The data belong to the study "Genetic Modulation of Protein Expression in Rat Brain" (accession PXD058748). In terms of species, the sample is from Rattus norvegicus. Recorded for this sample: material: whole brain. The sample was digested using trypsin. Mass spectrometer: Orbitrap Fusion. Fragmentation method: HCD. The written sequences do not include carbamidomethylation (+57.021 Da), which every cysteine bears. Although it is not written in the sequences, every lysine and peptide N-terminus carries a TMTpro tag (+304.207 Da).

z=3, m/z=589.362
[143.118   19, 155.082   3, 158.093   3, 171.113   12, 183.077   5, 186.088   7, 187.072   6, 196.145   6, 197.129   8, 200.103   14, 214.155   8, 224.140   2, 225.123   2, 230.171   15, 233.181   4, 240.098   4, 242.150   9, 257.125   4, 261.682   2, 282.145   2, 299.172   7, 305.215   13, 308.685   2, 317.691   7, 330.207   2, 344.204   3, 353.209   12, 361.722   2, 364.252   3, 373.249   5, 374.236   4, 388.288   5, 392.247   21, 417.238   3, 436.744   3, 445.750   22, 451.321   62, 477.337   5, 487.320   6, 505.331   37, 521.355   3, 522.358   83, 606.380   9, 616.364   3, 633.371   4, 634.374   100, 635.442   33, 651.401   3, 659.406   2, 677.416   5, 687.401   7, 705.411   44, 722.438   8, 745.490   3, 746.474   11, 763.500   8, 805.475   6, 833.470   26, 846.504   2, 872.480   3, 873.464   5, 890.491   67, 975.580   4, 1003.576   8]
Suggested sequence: SLEAQGLQLAK
How sure: almost certain
Modified residues: only the fixed ones | Monoisotopic mass: 1765.0595 Da | Intensity explained: 81% | Cleavages seen: 10 of 10 | Protein match: Pleckstrin homology domain-containing family D member 1 (Plekhd1, B1WBU8) | Protein positions: 151-161 | Neutral mass: 1765.064 Da | Order not shown by the fragments: none
Explained peaks: 634.374 b3 | 522.358 y2 | 890.491 b6 | 451.321 y1 | 705.411 b4 | 505.331 b2 | 635.442 y3 | 833.470 b5 | 392.247 b1 | 143.118 int(GL-CO) | 200.103 int(AQ) | 305.215 whole tag | 171.113 int(GL) | 746.474 y4-NH3 | 242.150 int(LQ) | 606.380 a3 | 763.500 y4 | 1003.576 b7 | 214.155 int(LQ-CO) | 687.401 b4-H2O | 299.172 int(QGL) | 186.088 int(QG) | 805.475 a5 | 487.320 b2-H2O | 873.464 b6-NH3 | 477.337 a2 | 677.416 a4 | 257.125 int(AQG) | 975.580 a7 | 616.364 b3-H2O | 872.480 b6-H2O | 158.093 int(QG-CO) | 745.490 y4-H2O | 364.252 a1 | 261.682 y2++